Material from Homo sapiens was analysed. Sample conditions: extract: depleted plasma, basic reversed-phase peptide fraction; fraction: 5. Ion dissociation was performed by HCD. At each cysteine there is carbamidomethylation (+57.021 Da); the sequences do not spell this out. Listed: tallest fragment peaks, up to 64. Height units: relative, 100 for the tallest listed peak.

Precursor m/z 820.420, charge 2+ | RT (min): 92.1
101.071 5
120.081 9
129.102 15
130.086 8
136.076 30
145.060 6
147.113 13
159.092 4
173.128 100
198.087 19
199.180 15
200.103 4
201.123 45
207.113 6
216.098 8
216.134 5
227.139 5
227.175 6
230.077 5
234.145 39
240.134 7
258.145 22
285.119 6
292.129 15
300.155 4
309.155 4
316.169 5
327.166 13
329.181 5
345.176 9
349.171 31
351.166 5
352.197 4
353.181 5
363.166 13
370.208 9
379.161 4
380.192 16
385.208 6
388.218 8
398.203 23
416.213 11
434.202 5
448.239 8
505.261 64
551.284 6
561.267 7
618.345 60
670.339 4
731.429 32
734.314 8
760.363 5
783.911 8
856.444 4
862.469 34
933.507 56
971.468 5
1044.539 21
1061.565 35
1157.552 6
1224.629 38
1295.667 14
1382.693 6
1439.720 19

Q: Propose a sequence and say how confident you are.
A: {"SLGSAYQAMILGVDSK": "confident"}

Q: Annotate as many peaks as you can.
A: Imm-Q = 101.071 | y1-H2O+ = 129.102 | y1-NH3+ = 130.086 | Imm-Y = 136.076 | int. GS = 145.060 | y1+ = 147.113 | a2+ = 173.128 | int. GSA-H2O = 198.087 | int. IL-CO = 199.180 | int. QA = 200.103 | b2+ = 201.123 | int. GSA = 216.098 | y2-H2O+ = 216.134 | int. IL = 227.175 | y2+ = 234.145 | b3-H2O+ = 240.134 | b3+ = 258.145 | int. YQ = 292.129 | int. AMI = 316.169 | b4-H2O+ = 327.166 | int. LGSA = 329.181 | b4+ = 345.176 | y3+ = 349.171 | int. AYQ = 363.166 | int. GSAY = 379.161 | int. LGVD = 385.208 | a5+ = 388.218 | b5-H2O+ = 398.203 | b5+ = 416.213 | int. AYQA = 434.202 | y4+ = 448.239 | y5+ = 505.261 | b6-H2O+ = 561.267 | y6+ = 618.345 | y7+ = 731.429 | b8-H2O+ = 760.363 | y8+ = 862.469 | y9+ = 933.507 | y10-NH3+ = 1044.539 | y10+ = 1061.565 | y11+ = 1224.629 | y12+ = 1295.667 | y13+ = 1382.693 | y14+ = 1439.720

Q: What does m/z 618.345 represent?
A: m/z 618.345 represents y6+, namely the last 6 residues (LGVDSK), charge 1+.

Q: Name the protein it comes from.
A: Apolipoprotein B-100 (APOB, P04114), residues 1709 to 1724.

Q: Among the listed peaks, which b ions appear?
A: b2, b3, b4 and b5.

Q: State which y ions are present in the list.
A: y1, y2, y3, y4, y5, y6, y7, y8, y9, y10, y11, y12, y13 and y14.